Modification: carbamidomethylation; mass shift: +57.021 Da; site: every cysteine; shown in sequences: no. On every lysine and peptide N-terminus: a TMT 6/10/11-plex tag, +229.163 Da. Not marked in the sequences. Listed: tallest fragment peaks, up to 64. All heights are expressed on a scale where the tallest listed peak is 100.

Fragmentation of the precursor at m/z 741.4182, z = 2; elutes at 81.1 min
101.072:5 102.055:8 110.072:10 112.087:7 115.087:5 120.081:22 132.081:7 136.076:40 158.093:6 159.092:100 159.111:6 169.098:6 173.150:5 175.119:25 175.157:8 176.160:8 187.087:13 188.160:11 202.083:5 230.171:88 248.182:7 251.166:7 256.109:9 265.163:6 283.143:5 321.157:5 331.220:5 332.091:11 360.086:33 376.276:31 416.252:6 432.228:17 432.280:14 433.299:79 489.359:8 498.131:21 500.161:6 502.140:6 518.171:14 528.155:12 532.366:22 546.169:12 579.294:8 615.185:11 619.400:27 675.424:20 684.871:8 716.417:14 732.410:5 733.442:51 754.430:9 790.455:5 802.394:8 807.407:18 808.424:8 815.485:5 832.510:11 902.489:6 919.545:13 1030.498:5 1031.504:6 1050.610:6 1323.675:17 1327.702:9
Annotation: y2 +KL 489.359; y4 +GE 675.424; y5 +D 790.455; y7 +FL 1050.610; b2 +SD 432.228; b3 +F 579.294; b5 +LD 807.407; prec-H2O++ 732.410; E immonium 102.055; F immonium 120.081; intact tag 230.171
Suggested sequence: SDFLDGEKL (likely)
Measured neutral mass: 1480.822 Da

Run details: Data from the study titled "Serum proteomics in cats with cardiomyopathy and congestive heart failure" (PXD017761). The analysed material came from Felis catus. The study looks for serum protein biomarkers of feline primary cardiomyopathy with congestive heart failure. Serum from cats with cardiomyopathy and congestive heart failure, cats with asymptomatic cardiomyopathy and healthy cats was compared by TMT-based quantitative proteomics. Each run is a TMT sixplex pool of five samples plus a pooled internal standard. Sample details: material: serum. The digestion used trypsin. MS instrument: Q Exactive.